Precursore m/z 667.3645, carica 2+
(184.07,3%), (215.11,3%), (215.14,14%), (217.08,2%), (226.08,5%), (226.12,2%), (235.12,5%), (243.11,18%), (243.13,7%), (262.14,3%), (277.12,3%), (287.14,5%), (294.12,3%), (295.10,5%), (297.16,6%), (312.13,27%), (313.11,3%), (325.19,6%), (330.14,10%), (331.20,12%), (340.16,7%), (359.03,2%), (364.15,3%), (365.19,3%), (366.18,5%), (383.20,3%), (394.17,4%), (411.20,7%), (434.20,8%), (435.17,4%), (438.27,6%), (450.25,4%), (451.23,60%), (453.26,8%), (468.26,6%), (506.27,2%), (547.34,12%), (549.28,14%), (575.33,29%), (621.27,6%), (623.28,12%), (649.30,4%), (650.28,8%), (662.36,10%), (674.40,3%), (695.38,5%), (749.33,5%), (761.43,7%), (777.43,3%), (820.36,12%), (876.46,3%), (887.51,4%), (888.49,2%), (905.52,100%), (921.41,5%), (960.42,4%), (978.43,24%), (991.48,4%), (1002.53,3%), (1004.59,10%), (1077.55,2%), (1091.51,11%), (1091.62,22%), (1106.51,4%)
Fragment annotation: 215.11 (a(3)) | 226.08 (b(3)-NH3) | 235.12 (HP internal) | 243.11 (b(3)) | 312.13 (b(4)-H2O) | 313.11 (b(4)-NH3) | 325.19 (PIN internal) | 330.14 (b(4)) | 331.20 (y(3)) | 365.19 (NLH internal) | 411.20 (b(5)-H2O) | 438.27 (PINL internal) | 450.25 (y(4)-H2O) | 451.23 (y(4)-NH3) | 453.26 (y(8)(2+)) | 468.26 (y(4)) | 575.33 (PINLH internal) | 695.38 (y(6)) | 887.51 (y(8)-H2O) | 888.49 (y(8)-NH3) | 905.52 (y(8)) | 1004.59 (y(9)) | 1091.62 (y(10))
Ranking:
  NGASVPINLHPSK [confident, 99%]
PTMs: none
Molecular formula: C58H96N18O18
Explained intensity: 59%
Bonds covered: 6 of 12
Measured neutral mass: 1332.714 Da
Specificity: one end was not made by the enzyme
Residues whose order the peaks leave open: N1-A3, P6-I7, N8-L9, P11-K13

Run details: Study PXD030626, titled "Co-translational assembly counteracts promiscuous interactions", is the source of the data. Source species: Saccharomyces cerevisiae. Strep-Tactin affinity pull-down eluates reduced (TCEP), alkylated (IAA), S-trap tryptic digestion, OASIS desalting; nano-LC C18 (50 cm) 90 min gradient, data-dependent HCD on Orbitrap Fusion Lumos. The sample: material: affinity pull-down eluate. The digesting enzyme was trypsin. Analysis was carried out on Orbitrap Fusion Lumos. The peak lists were processed by MaxQuant, which moves fragments of known charge to their 1+ m/z.